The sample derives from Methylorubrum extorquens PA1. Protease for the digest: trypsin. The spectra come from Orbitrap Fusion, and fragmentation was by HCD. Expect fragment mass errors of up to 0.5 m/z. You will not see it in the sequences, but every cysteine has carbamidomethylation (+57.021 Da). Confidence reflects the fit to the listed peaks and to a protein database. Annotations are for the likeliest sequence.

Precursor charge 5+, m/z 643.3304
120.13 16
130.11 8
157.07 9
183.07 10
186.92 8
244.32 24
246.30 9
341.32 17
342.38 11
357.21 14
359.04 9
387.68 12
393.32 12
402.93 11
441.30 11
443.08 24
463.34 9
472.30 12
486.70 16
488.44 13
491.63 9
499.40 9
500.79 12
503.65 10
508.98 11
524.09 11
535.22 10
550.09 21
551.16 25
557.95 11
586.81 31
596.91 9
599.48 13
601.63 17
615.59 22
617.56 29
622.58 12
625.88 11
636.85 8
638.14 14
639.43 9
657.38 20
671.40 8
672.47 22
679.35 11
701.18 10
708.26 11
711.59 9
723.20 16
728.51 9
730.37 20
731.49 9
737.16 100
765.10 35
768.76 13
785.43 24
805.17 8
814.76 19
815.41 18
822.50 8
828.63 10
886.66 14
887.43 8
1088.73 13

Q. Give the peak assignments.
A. 341.32 is y3 +GHK | 617.56 is y5 +LY | 730.37 is y6 +L | 886.66 is y8 +GV | 765.10 is y14^2+ | 814.76 is y15^2+ +V | 357.21 is b3 +VQE | 551.16 is b9^2+ | 615.59 is b10^2+ +E | 672.47 is b11^2+ +N | 737.16 is b12^2+ +E | 599.48 is y5-H2O | 622.58 is b5 or y11^2+ | 731.49 is y6 M+1

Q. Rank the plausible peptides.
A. VQEHQHILDENEIVDGIDELGVLLYGHK
Chance of being right: 0.99
Could also be: none found